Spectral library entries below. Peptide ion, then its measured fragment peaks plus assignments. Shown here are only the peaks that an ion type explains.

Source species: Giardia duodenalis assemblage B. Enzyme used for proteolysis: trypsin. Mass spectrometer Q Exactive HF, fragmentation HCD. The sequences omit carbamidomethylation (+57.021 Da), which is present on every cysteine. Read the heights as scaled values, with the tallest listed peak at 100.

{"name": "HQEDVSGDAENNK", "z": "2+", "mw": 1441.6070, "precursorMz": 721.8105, "mass_to_charge": [102.055, 110.072, 129.102, 130.087, 147.113, 244.129, 248.114, 249.098, 261.155, 266.125, 358.172, 375.199, 377.160, 395.167, 510.192, 575.280, 609.263, 644.276, 696.287, 712.815, 713.298, 747.326, 834.357, 868.346, 933.429, 939.373, 1048.464, 1068.420, 1160.477, 1177.500, 1182.458, 1288.508, 1305.554], "I": [7, 98, 100, 18, 26, 5, 10, 27, 17, 54, 6, 21, 8, 6, 14, 23, 18, 8, 8, 8, 11, 10, 24, 18, 12, 9, 9, 13, 5, 32, 8, 7, 9], "ion": ["immonium E", "immonium H", "y1-H2O", "y1-NH3", "y1", "y2-NH3", "b2-H2O", "b2-NH3", "y2", "b2", "y3-NH3", "y3", "b7++", "b3", "b4", "y5", "b5", "y12-H2O++", "b6", "p-H2O++", "p-NH3++", "y7", "y8", "b8", "y9", "b9", "y10", "b10", "y11-NH3", "y11", "b11", "y12-NH3", "y12"]}
Confidence in the match: secure

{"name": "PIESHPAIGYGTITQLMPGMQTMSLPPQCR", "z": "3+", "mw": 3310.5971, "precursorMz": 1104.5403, "mass_to_charge": [230.114, 286.121, 329.159, 340.186, 343.197, 414.180, 515.226, 560.261, 564.278, 603.301, 612.307, 640.287, 657.313, 659.842, 668.848, 710.367, 719.375, 732.371, 751.849, 770.399, 774.398, 783.401, 817.454, 830.938, 831.439, 839.943, 845.452, 857.430, 902.467, 988.471, 1065.538, 1089.517, 1122.565, 1217.574, 1223.608, 1318.676, 1336.687, 1405.634, 1419.723, 1437.745, 1502.691, 1565.798, 1566.791, 1633.733, 1678.879, 1809.928], "I": [8, 4, 2, 3, 6, 10, 4, 7, 7, 8, 5, 5, 100, 5, 3, 7, 5, 4, 12, 9, 7, 10, 2, 2, 3, 8, 11, 14, 3, 8, 6, 11, 3, 8, 5, 3, 7, 5, 3, 3, 69, 4, 4, 9, 8, 21], "ion": ["int(TQ)", "int(MPG)", "y5++", "b3", "int(ITQ)", "int(PGMQ)", "int(PGMQT)", "y4", "b5", "b12-H2O++", "b12++", "y5-NH3", "y5", "b13-H2O++", "b13++", "b14-H2O++", "b14++", "b7", "y13++", "y6", "b15-H2O++", "b15++", "a8", "b16-H2O++", "b16-H2O++ isotope", "b16++", "b8", "y7", "b9", "y8", "b10", "y9", "b11", "y10", "b12", "b13-H2O", "b13", "y12", "b14-H2O", "b14", "y13", "b15", "b15 isotope", "y14", "b16", "b17"]}
Confidence in the match: secure

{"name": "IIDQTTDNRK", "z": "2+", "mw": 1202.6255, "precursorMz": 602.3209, "mass_to_charge": [84.045, 84.081, 86.097, 101.072, 129.102, 130.086, 147.113, 199.180, 201.123, 216.097, 227.175, 229.118, 244.093, 327.129, 342.203, 345.139, 357.177, 417.256, 422.718, 423.210, 431.723, 480.232, 489.236, 532.284, 536.768, 537.262, 545.778, 633.332, 734.379, 845.410, 862.437, 959.457, 960.440, 977.465, 1090.546], "I": [6, 10, 97, 5, 20, 3, 6, 100, 2, 2, 30, 4, 9, 2, 9, 3, 3, 24, 6, 13, 9, 5, 28, 4, 2, 3, 19, 18, 26, 5, 17, 4, 8, 52, 4], "ion": ["immonium Q-NH3", "immonium K-NH3", "immonium L/I", "immonium Q", "y1-H2O", "y1-NH3", "y1", "a2", "int(ID-CO)", "int(DQ-CO)", "b2", "int(ID)", "int(DQ)", "int(DQT-H2O)", "b3", "int(DQT)", "int(IDQ)", "y3", "y7-H2O++", "y7-NH3++", "y7++", "y8-H2O++", "y8++", "y4", "y9-H2O++", "y9-NH3++", "y9++", "y5", "y6", "y7-NH3", "y7", "y8-H2O", "y8-NH3", "y8", "y9"]}
Confidence in the match: secure

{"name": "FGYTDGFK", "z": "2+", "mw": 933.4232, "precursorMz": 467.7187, "mass_to_charge": [74.061, 84.081, 88.040, 120.081, 129.102, 130.087, 136.076, 147.113, 177.102, 193.098, 205.097, 221.093, 276.170, 294.180, 351.203, 437.167, 567.279, 730.338, 769.345, 787.362], "I": [3, 6, 2, 100, 12, 4, 26, 10, 9, 1, 8, 1, 1, 6, 11, 1, 9, 6, 1, 15], "ion": ["immonium T", "immonium K-NH3", "immonium D", "immonium F", "y1-H2O", "y1-NH3", "immonium Y", "y1", "a2", "int(GY-CO)", "b2", "int(GY)", "y2-H2O", "y2", "y3", "int(GYTD)", "y5", "y6", "y7-H2O", "y7"]}
Confidence in the match: secure

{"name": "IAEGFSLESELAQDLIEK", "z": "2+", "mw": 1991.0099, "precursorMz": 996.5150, "mass_to_charge": [147.113, 157.133, 185.128, 187.071, 201.086, 201.123, 215.139, 243.133, 244.092, 258.108, 258.144, 274.120, 276.155, 292.129, 314.170, 334.139, 371.192, 389.241, 405.174, 502.323, 587.281, 605.291, 617.351, 718.385, 728.375, 745.409, 816.446, 929.530, 1045.477, 1058.582, 1063.491, 1145.607, 1158.558, 1256.624, 1274.647, 1387.731, 1474.761], "I": [23, 41, 66, 17, 15, 10, 11, 16, 14, 48, 26, 10, 31, 17, 15, 18, 13, 21, 26, 31, 12, 15, 30, 18, 13, 36, 67, 43, 14, 29, 10, 95, 10, 20, 100, 48, 91], "ion": ["y1", "a2", "b2", "int(EG)", "int(AE)", "int(SL)", "int(LE-CO)", "int(LE)", "int(QD)", "int(AEG)", "y2-H2O", "int(GFS-H2O)", "y2", "int(GFS)", "b3", "int(EGF)", "b4", "y3", "int(AEGF)", "y4", "b6-H2O", "b6", "y5", "b7", "y6-NH3", "y6", "y7", "y8", "b10-H2O", "y9", "b10", "y10", "b11-H2O", "y11-H2O", "y11", "y12", "y13"]}
Confidence in the match: secure